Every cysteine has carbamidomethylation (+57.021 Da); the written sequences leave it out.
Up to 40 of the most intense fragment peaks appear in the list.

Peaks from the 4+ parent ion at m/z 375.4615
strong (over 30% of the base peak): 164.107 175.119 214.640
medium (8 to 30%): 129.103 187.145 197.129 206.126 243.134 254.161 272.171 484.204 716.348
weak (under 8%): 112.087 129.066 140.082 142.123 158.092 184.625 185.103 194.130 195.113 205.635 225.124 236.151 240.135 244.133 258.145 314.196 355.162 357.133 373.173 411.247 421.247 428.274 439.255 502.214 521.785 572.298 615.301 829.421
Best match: ELLTLEEKDPRR
Reliability: probable
Competing matches: -
Modified residues: none
Mass error: +1.2 ppm
Bonds covered: 4 of 11
Organism: Toxoplasma gondii
Order not shown by the fragments: E1-L2, L3-T4, L5-D9, P10-R11
Assignments: 112.09: immonium R-NH3, 158.09: y1-NH3, 175.12: y1, 206.13: y3-NH3++, 214.64: y3++, 225.12: b2-H2O, 240.14: int(EK-H2O), 243.13: b2, 254.16: int(PR), 258.15: int(EK), 314.20: y2-NH3, 355.16: int(EKD-H2O), 373.17: int(EKD), 411.25: y3-NH3, 428.27: y3, 439.26: b4-H2O, 502.21: int(EEKD), 521.79: y8++

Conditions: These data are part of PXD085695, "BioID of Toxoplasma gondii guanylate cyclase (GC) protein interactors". Sample origin: Toxoplasma gondii RH. Proteolysis: trypsin. Spectra from Q Exactive.